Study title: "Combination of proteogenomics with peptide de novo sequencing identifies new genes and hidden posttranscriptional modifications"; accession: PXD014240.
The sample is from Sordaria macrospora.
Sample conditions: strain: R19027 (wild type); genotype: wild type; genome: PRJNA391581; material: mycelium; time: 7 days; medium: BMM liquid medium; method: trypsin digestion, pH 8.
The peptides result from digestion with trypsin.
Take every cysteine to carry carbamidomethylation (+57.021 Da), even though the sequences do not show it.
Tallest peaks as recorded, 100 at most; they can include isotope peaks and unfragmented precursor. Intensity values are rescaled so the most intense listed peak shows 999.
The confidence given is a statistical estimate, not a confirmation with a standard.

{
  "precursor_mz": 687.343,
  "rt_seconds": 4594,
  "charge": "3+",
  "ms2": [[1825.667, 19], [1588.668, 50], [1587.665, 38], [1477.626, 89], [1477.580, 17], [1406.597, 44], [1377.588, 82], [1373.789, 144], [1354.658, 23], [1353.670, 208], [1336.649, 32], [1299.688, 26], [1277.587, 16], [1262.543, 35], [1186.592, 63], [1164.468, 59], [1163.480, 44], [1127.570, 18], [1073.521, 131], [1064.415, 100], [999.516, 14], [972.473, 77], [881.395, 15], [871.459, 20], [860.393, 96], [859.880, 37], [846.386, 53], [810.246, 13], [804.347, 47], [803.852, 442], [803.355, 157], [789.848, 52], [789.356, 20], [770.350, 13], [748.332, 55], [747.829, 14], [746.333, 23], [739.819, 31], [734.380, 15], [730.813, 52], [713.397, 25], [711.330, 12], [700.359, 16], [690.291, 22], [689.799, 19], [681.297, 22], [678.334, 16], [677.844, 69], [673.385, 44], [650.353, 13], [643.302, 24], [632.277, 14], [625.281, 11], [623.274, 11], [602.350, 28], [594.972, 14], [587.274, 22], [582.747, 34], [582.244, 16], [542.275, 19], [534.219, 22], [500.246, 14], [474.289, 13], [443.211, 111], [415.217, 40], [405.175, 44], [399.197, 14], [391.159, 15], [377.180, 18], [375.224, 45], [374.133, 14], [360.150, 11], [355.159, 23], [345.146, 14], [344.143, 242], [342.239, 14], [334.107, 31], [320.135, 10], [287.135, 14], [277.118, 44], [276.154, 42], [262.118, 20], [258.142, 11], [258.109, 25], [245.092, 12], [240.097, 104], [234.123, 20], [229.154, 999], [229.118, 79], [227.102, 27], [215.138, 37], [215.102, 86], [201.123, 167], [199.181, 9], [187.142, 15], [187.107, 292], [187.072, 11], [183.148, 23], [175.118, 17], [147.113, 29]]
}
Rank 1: DLDVVDMQHEHSAQILPL 99%
Formula: C89H142N24O30S
Calculated mass: 2059.0044 Da
Share of listed intensity explained: 39%
Bond coverage: 9 of 17
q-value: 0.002
From protein: WW domain-containing protein (SMACR_12886, A0A8S8ZYV8)
Position in protein: 2073-2090
Protein's organism: Sordaria macrospora
Termini: one end was not made by the enzyme
Order not fixed by the main ion series: D1-L2, D6-S12, P17-L18
What each peak is:
m/z 229.15: y2
m/z 342.24: y3
m/z 229.12: b2
m/z 344.14: b3
m/z 443.21: b4
m/z 542.28: b5
m/z 1406.60: b12
m/z 1477.63: b13
m/z 803.36: b14(2+)
m/z 859.88: b15(2+)
m/z 1127.57: y10-NH3
m/z 770.35: b7-H2O
m/z 582.75: b10-H2O(2+)
m/z 730.81: b13-NH3(2+)
m/z 1587.67: b14-H2O
m/z 1588.67: b14-NH3
m/z 201.12: a2
m/z 415.22: a4
m/z 287.14: internal SAQ
m/z 345.15: b3+i